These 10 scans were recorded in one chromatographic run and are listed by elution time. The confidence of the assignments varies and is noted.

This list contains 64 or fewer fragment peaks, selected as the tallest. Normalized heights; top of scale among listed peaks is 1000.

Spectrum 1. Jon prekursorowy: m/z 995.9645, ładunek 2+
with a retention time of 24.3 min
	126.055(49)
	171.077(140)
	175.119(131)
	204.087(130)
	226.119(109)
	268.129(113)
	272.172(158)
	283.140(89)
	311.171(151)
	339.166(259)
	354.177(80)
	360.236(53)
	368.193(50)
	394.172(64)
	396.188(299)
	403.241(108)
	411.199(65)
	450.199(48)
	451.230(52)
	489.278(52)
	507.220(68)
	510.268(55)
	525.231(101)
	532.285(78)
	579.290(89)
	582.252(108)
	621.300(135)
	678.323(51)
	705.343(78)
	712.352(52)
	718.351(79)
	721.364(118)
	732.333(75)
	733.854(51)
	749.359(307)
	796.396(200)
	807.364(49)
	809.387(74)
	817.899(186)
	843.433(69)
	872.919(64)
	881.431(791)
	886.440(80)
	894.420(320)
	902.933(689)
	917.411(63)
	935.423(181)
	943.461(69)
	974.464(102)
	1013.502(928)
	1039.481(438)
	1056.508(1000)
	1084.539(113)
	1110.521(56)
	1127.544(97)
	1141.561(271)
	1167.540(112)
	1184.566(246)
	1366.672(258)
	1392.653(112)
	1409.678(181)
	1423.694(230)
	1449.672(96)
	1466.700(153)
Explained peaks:
y1 +R 175.119
y3 +GK(carb) 403.241
y4 +E 532.285
y6 +GE 718.351
y10 1056.508
y19^2 902.933
b11 935.423
y10-17 1039.481
y19-17^2 894.420
b11-18 917.411
internal AGP 226.119
internal GPQ 283.140
internal PGPS 339.166
internal AGPQ 354.177
internal PGPSG 396.188
internal PGPSGE 525.231
Candidate: GEPGSAGPQGPPGPSGEEGK(carb)R
Probability correct: 0.25

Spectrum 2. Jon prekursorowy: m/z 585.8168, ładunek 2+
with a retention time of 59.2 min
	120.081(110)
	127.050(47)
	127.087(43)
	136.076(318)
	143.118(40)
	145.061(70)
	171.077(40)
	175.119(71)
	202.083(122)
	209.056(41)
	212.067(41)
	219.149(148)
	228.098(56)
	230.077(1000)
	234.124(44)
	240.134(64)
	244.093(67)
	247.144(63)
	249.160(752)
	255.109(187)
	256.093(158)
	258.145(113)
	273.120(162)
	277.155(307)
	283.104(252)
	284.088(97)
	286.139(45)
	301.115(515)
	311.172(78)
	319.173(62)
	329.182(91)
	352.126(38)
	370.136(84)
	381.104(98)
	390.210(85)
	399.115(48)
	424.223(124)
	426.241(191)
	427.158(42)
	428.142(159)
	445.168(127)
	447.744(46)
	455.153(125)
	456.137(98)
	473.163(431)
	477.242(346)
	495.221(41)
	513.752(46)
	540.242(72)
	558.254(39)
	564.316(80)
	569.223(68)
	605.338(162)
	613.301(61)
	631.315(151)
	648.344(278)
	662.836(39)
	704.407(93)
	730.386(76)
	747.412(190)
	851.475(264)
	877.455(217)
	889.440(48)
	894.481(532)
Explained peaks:
y1 +R 175.119
y3 +GS 319.173
y4 +A 390.210
y5 +S 477.242
y6 +K(carb) 648.344
y7 +V 747.412
y8 +F 894.481
y8^2 447.744
b2 +YI 277.155
b3 +F 424.223
y6-17 631.315
y7-17 730.386
y8-17 877.455
a2 249.160
immonium F 120.081
immonium Y 136.076
Candidate: YIFVK(carb)SAGSR
Probability correct: 0.90
Explained intensity: 38%
Organism: Homo sapiens

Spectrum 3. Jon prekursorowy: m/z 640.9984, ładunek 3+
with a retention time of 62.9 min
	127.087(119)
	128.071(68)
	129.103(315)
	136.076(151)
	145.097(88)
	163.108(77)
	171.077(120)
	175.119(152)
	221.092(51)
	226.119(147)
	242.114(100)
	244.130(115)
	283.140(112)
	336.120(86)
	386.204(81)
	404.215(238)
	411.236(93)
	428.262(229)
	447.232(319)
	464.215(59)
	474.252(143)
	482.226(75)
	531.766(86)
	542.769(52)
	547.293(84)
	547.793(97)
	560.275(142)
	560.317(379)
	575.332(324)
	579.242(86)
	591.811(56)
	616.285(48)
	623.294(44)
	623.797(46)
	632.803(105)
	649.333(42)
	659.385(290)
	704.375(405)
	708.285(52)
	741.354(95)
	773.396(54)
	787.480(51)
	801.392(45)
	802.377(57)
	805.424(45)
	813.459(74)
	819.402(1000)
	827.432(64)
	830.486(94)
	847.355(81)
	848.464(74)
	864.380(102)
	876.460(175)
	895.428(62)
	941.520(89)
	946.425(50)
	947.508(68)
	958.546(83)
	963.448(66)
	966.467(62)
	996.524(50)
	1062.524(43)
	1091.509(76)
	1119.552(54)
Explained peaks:
y1 +R 175.119
y4 +GTN 447.232
y5 +I 560.317
y6 +V 659.385
y7 +K(carb) 830.486
y8 +Q 958.546
b8 864.380
b9 +V 963.448
b9^2 482.226
b10 +Q 1091.509
y7-17 813.459
y8-17 941.520
b6-17 616.285
b8-17 847.355
b9-17 946.425
b11-17^2 623.294
internal IGTN 386.204
b11-17^2 13C 623.797
Candidate: QHGPNVC(cam)AVQK(carb)VIGTNR
Probability correct: 0.40

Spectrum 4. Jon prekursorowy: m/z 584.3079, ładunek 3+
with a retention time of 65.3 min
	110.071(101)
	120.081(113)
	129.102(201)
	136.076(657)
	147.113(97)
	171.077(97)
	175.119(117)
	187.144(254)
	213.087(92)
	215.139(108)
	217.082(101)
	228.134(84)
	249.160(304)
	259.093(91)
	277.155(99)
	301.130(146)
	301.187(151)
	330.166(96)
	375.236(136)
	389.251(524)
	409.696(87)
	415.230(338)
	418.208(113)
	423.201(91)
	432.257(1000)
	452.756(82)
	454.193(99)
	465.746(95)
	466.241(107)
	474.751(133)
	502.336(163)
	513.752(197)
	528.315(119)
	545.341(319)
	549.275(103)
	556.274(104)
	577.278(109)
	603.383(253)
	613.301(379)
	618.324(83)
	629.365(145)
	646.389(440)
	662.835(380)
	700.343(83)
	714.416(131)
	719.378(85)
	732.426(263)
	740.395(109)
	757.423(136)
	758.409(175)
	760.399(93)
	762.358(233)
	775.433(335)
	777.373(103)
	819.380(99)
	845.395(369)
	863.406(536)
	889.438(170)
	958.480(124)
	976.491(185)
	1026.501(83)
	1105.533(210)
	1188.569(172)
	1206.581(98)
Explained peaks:
y1 +K 147.113
y3 +GK(carb) 375.236
y4 +G 432.257
y5 +L 545.341
y6 +T 646.389
y7 +E 775.433
b2 +YL 277.155
b4 +YH 577.278
b6 +GQ 762.358
b7 +T 863.406
b8 +L 976.491
b9 +E 1105.533
b10 +T 1206.581
y1-18 129.102
y2-17 301.187
y4-17 415.230
y5-17 528.315
y6-17 629.365
y7-18 757.423
y7-17 758.409
b7-18 845.395
b7-18^2 423.201
b8-18 958.480
b10-18 1188.569
a2 249.160
internal TL-28 187.144
internal TL 215.139
internal LGG 228.134
internal YH 301.130
immonium H 110.071
immonium Y 136.076
Candidate: YLYHGQTLETLGGK(carb)K
Probability correct: 0.90
Explained intensity: 61%
Organism: Homo sapiens

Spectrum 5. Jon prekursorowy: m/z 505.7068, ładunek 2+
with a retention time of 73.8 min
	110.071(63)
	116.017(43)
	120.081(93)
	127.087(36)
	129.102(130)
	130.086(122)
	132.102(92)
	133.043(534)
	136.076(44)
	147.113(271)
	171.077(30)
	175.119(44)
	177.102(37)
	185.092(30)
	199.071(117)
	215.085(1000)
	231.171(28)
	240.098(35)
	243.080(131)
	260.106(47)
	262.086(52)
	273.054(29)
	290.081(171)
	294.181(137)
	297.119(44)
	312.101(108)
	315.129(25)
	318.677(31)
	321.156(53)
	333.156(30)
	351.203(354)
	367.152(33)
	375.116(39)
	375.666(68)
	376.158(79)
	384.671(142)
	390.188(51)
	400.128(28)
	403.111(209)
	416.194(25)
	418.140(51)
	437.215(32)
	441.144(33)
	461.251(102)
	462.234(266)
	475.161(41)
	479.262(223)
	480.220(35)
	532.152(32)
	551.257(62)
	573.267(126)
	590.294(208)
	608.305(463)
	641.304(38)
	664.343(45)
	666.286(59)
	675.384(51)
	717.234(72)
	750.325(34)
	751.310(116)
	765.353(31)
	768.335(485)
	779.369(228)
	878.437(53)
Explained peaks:
y1 +K 147.113
y2 +F 294.181
y3 +G 351.203
y4 +Q 479.262
y5 +E 608.305
y6 +C(cam) 768.335
y6^2 384.671
b2 +C(pyrocam)V 243.080
b3 +C(cam) 403.111
b4 +E 532.152
b6 +QG 717.234
y1-18 129.102
y1-17 130.086
y4-18 461.251
y4-17 462.234
y5-18 590.294
y6-18 750.325
y6-17 751.310
y6-18^2 375.666
y6-17^2 376.158
a1 116.017
a2 215.085
a3 375.116
internal VC(cam) 260.106
internal C(cam)E-28 262.086
internal C(cam)E 290.081
internal EQG-18 297.119
internal EQG 315.129
internal QGF 333.156
internal C(cam)EQ-18 400.128
internal C(cam)EQ 418.140
internal C(cam)EQG 475.161
immonium F 120.081
immonium C(cam) 133.043
Candidate: C(pyrocam)VC(cam)EQGFK
Probability correct: 0.75

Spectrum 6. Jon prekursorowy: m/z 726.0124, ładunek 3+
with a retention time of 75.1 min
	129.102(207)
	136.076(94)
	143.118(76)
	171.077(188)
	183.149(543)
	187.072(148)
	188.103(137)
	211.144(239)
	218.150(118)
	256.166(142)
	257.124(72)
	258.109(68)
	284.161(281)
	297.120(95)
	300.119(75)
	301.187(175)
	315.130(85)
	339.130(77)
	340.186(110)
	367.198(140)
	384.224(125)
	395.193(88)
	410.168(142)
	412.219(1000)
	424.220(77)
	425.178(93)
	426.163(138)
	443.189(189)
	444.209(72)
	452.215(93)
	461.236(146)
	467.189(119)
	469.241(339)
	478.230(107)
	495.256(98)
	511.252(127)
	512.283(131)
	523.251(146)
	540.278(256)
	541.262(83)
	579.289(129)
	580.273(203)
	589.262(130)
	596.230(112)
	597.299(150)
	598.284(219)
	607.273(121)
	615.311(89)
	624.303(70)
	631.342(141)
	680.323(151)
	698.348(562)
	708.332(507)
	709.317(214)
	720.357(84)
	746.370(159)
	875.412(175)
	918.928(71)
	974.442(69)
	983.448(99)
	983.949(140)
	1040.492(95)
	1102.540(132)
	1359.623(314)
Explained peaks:
y2 +AK 218.150
y4 +NE 461.236
y6 +AV 631.342
y7 +D 746.370
y8 +E 875.412
y11 +GGL 1102.540
y13 +PC(cam) 1359.623
y17^2 918.928
y18^2 +E 983.448
b2 +PL 211.144
b3 +E 340.186
y1-18 129.102
y4-17 444.209
y18-18^2 974.442
a2 183.149
internal NEA-18 297.120
internal NEA 315.130
internal EGYK 478.230
immonium Y 136.076
y18^2 13C 983.949
Candidate: PLEGYKEPC(cam)GGLEDAVNEAK
Probability correct: 0.90
Explained intensity: 29%
Organism: Homo sapiens

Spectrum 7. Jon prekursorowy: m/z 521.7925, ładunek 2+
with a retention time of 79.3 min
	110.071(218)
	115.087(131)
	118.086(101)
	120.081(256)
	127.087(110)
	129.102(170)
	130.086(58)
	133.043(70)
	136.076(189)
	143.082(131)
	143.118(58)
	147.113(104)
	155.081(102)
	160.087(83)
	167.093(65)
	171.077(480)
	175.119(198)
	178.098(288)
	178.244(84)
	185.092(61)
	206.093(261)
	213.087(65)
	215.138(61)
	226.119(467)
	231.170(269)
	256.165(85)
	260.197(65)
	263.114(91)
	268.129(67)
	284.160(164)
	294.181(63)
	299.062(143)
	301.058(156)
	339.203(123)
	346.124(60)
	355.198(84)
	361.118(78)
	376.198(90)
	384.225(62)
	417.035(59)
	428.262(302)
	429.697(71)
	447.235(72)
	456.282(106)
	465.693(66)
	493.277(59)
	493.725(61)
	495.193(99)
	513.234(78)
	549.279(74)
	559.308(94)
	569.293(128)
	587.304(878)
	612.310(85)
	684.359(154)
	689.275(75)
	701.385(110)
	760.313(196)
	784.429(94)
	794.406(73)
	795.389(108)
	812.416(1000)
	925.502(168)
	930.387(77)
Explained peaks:
y1 +V 118.086
y2 +L 231.170
y4 +PQ 456.282
b5 587.304
b6 +P 684.359
b7 +Q 812.416
b8 +L 925.502
b5-18 569.293
b7-18 794.406
b7-17 795.389
a5 559.308
internal LPQ 339.203
internal TDE 346.124
Candidate: KTDELPQLV
Probability correct: 0.95
Explained intensity: 34%
Organism: Homo sapiens

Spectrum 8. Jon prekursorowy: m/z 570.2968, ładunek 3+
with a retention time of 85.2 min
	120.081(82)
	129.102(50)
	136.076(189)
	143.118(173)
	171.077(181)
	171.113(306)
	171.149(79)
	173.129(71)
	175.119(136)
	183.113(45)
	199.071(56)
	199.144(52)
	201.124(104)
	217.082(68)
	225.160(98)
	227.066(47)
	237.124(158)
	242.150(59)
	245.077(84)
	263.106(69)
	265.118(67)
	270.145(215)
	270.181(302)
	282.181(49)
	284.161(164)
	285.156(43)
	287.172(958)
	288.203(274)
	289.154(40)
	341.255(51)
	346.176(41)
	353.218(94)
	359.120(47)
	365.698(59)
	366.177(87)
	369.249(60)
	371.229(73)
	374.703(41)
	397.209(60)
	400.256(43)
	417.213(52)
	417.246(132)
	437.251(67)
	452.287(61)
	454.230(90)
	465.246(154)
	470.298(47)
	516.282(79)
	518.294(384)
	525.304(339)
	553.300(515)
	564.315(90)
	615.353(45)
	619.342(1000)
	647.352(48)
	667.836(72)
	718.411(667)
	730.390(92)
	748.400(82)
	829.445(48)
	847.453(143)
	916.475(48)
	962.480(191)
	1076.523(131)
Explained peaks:
y1 +R 175.119
y2 +I 288.203
y3 +E 417.246
y4 +T 518.294
y5 +T 619.342
y6 +V 718.411
y7 +E 847.453
y8 +N(deam) 962.480
y9 +N 1076.523
b2 +VA 171.113
b3 +V 270.181
b4 +V 369.249
b5 +T 470.298
y7-18 829.445
b5-18 452.287
b6-18 615.353
a2 143.118
a4 341.255
internal VV-28 171.149
internal VT-28 173.129
internal VT-18 183.113
internal VV 199.144
internal VT 201.124
internal N(deam)E-28 217.082
internal N(deam)E-18 227.066
internal TY-28 237.124
internal N(deam)E 245.077
internal TY 265.118
internal NN(deam)E 359.120
internal AVVT 371.229
immonium Y 136.076
Candidate: VAVVTYNN(deam)EVTTEIR
Probability correct: 0.95
Also possible: VAVVTYN(deam)NEVTTEIR - 0.05
The peaks do not settle the modification site.
Explained intensity: 55%
Organism: Homo sapiens

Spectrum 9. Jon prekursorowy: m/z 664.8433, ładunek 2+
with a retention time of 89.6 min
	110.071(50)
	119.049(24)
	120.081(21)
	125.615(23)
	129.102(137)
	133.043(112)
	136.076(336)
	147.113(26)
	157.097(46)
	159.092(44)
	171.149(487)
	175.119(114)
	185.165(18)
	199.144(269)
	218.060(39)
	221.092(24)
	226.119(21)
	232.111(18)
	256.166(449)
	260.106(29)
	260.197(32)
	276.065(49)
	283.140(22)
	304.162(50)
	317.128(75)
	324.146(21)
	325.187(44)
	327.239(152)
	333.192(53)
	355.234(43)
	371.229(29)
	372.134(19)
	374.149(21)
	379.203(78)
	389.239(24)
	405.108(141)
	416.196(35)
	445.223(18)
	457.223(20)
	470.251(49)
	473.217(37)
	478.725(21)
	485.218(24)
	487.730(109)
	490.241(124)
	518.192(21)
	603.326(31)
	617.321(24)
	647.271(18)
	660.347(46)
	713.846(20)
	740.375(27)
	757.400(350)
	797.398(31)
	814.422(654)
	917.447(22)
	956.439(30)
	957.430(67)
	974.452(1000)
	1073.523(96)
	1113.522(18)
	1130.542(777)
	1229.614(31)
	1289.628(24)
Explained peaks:
y1 +R 175.119
y2 +E 304.162
y3 +W 490.241
y4 +L 603.326
y5 +G 660.347
y6 +P 757.400
y6^2 379.203
y7 +G 814.422
y8 +C(cam) 974.452
y8^2 487.730
y9 +V 1073.523
y10 +G 1130.542
y11 +V 1229.614
b2 +VV 199.144
b3 +G 256.166
b4 +V 355.234
y3-17 473.217
y6-17 740.375
y7-17 797.398
y8-18 956.439
y8-17 957.430
y8-18^2 478.725
y10-17 1113.522
a2 171.149
a4 327.239
internal VG-28 129.102
internal VG 157.097
internal C(cam)G 218.060
internal VC(cam)-28 232.111
internal VC(cam) 260.106
internal GVC(cam) 317.128
internal GPGL 325.187
internal C(cam)GPG 372.134
internal GVC(cam)G 374.149
internal VGVC(cam) 416.196
immonium C(cam) 133.043
immonium W 159.092
Candidate: VVGVC(cam)GPGLWER
Probability correct: 0.99
Explained intensity: 83%
Organism: Homo sapiens

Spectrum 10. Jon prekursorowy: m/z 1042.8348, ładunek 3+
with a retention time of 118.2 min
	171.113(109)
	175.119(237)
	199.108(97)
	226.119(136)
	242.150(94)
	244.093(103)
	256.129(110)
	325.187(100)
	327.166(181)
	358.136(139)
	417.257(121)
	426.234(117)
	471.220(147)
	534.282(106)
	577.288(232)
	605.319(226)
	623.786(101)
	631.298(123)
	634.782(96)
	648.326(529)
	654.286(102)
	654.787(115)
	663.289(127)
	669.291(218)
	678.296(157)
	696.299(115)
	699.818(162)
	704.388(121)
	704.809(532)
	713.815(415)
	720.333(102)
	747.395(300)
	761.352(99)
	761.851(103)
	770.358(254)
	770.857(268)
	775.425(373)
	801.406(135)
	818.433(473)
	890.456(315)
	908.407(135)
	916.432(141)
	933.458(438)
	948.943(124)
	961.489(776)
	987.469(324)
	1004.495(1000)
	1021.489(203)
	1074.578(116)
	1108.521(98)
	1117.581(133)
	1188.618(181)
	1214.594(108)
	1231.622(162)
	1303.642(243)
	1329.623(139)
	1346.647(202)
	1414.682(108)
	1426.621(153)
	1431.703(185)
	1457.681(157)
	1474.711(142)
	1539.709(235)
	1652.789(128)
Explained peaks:
y1 +R 175.119
y3 +AK(carb) 417.257
y4 +C(cam) 577.288
y5 +A 648.326
y6 +V 747.395
y7 +A 818.433
y8 +D 933.458
y9 +A 1004.495
y10 +I 1117.581
y11 +N 1231.622
y12 +D 1346.647
y13 +Q 1474.711
b2 +TP 199.108
b3 +G 256.129
b4 +A 327.166
b5 +V 426.234
b9 908.407
b10 +L 1021.489
b11 +S 1108.521
b12^2 +C(cam) 634.782
b13^2 +S 678.296
b14 +A 1426.621
b14^2 713.815
b15 +L 1539.709
b15^2 770.358
b16 +L 1652.789
y5-17 631.298
y7-17 801.406
y8-17 916.432
y9-17 987.469
y11-17 1214.594
y12-17 1329.623
y13-17 1457.681
b13-18^2 669.291
b14-18^2 704.809
b15-18^2 761.352
a2 171.113
internal PGA 226.119
internal LQ 242.150
internal QD 244.093
internal PGAV 325.187
internal QDN 358.136
internal LQDN 471.220
b15-18^2 13C 761.851
b15^2 13C 770.857
Candidate: TPGAVNAC(cam)HLSC(cam)SALLQDNIADAVAC(cam)AK(carb)R
Probability correct: 0.90
Explained intensity: 72%
Organism: Homo sapiens

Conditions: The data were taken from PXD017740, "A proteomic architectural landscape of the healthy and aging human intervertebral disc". Organism of origin: Homo sapiens. Conditions of this sample: material: intervertebral disc; extract: 4M guanidine hydrochloride extract, tryptic peptides; fraction: high pH reversed-phase fraction 2. Digestion protease: trypsin. The measurements used Orbitrap Fusion Lumos as the mass spectrometer and HCD for fragmentation.